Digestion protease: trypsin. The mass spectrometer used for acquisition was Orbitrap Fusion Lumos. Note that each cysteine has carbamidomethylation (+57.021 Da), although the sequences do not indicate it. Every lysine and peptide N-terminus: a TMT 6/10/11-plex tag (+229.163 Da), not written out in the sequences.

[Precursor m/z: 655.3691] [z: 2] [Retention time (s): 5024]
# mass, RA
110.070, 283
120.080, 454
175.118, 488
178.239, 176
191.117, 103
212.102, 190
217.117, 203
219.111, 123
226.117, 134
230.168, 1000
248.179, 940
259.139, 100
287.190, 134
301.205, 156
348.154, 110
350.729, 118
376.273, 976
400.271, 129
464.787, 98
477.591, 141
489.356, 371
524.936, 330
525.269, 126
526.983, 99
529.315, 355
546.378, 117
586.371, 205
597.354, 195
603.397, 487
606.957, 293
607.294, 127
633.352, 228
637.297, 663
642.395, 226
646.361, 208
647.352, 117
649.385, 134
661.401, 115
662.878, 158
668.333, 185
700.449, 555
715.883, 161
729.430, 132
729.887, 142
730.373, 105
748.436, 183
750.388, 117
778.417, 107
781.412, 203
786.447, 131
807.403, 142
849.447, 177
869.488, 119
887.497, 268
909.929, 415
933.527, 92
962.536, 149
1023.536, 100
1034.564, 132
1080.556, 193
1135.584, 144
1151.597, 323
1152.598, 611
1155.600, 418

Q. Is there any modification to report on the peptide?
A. No, none.

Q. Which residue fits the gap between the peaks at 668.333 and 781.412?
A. Difference 113.079, in line with leucine or isoleucine (L/I) (residue mass 113.084).

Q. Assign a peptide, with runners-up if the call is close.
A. GLEISGTFTR
Probability correct: 99%

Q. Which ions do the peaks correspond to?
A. [(230.168, "whole tag"), (175.118, "y1"), (120.080, "immonium F"), (529.315, "b3"), (887.497, "b7"), (642.395, "b4"), (646.361, "precursor-H2O++"), (781.412, "y7"), (668.333, "y6"), (287.190, "b1"), (729.430, "b5"), (1034.564, "b8"), (786.447, "b6"), (400.271, "b2"), (869.488, "b7-H2O"), (259.139, "y2-NH3"), (1023.536, "y9")]